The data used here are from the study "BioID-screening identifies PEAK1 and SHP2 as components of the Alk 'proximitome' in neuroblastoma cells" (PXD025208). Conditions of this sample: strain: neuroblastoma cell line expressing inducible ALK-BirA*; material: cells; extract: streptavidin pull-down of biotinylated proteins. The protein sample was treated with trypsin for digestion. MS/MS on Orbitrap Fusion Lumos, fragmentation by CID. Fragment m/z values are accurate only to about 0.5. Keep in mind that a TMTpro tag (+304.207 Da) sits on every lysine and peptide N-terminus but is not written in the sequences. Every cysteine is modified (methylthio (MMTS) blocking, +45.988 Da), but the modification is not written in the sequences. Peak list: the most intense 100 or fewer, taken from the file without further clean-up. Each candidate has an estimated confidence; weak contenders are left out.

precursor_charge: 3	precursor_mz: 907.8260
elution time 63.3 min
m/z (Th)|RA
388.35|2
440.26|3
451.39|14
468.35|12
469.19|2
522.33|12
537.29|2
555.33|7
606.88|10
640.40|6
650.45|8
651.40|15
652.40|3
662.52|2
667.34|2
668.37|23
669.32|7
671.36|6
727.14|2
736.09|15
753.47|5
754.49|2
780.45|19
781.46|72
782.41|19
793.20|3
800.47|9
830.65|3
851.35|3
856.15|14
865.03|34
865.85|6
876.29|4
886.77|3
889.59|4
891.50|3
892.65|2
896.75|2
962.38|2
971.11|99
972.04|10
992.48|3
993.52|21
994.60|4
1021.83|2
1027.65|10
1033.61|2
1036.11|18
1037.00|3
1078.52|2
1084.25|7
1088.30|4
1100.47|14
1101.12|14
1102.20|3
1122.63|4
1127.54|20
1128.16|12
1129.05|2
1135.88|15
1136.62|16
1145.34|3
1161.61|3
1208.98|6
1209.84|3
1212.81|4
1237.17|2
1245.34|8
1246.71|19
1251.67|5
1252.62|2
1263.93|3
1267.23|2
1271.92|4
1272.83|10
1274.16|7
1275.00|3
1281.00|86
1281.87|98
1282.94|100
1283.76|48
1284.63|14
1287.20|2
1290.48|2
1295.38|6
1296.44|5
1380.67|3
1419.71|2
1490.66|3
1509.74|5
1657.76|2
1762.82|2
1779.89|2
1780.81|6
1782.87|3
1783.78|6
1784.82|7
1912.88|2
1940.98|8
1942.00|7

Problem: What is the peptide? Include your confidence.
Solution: YSLIPDEEEEKEEAK
Conf.: firm, 99%

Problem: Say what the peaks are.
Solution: y1+ at 451.39 | y2+ at 522.33 | y3+ at 651.40 | y4+ at 780.45 | y5+ at 1212.81 | y5++ at 606.88 | y6++ at 671.36 | y7++ at 736.09 | y8++ at 800.47 | y9++ at 865.03 | y11+ at 1940.98 | y11++ at 971.11 | y12++ at 1027.65 | y13++ at 1084.25 | b1+ at 468.35 | b2+ at 555.33 | b3+ at 668.37 | b4+ at 781.46 | b6+ at 993.52 | b7+ at 1122.63 | b8+ at 1251.67 | b9+ at 1380.67 | b10+ at 1509.74 | b12++ at 1036.11 | b13++ at 1100.47 | b14++ at 1135.88 | y9-H2O++ at 856.15 | b2-H2O+ at 537.29 | b3-H2O+ at 650.45 | a1+ at 440.26 | a3+ at 640.40 | a4+ at 753.47 | b1+ iso1 at 469.19 | y3+ iso1 at 652.40 | b3+ iso1 at 669.32 | b4+ iso1 at 782.41 | b6+ iso1 at 994.60 | b8+ iso1 at 1252.62

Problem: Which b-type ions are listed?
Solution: b1, b2, b3, b4, b6, b7, b8, b9, b10, b12, b13 and b14.